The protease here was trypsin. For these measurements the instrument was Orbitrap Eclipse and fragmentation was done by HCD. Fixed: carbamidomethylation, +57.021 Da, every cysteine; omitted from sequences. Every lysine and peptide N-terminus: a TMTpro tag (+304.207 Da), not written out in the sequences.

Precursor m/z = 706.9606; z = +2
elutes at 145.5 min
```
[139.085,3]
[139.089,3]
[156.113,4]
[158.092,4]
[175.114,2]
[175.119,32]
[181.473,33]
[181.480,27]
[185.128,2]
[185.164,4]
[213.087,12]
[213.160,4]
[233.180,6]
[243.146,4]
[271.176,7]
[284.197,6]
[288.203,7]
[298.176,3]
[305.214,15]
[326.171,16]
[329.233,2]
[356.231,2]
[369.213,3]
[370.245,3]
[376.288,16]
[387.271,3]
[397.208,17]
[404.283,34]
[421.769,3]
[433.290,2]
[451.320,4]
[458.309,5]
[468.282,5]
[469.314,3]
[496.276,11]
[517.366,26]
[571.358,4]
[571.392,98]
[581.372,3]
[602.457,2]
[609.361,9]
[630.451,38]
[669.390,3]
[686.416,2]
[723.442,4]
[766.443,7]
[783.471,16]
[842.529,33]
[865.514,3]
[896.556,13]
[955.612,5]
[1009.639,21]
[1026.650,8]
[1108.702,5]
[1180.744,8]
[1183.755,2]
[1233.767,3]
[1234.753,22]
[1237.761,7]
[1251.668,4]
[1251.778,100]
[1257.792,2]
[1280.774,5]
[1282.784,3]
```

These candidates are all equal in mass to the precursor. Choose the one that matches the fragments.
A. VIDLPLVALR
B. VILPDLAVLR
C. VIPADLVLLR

The answer is B.

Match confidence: 99%
Ions assigned: 158.09 (y1-NH3); 175.12 (y1); 185.13 (internal LA); 185.16 (internal VL-CO); 213.09 (internal PD); 213.16 (internal VL); 271.18 (y2-NH3); 284.20 (internal LAV); 288.20 (y2); 305.21 (tag ion); 326.17 (internal LPD); 370.25 (y3-NH3); 376.29 (a1); 387.27 (y3); 397.21 (internal PDLA); 404.28 (b1); 458.31 (y4); 496.28 (internal PDLAV); 517.37 (b2); 571.39 (y5); 602.46 (a3); 609.36 (internal PDLAVL); 630.45 (b3); 669.39 (y6-NH3); 686.42 (y6); 766.44 (y7-NH3); 783.47 (y7); 842.53 (b5); 896.56 (y8); 955.61 (b6); 1009.64 (y9); 1026.65 (b7)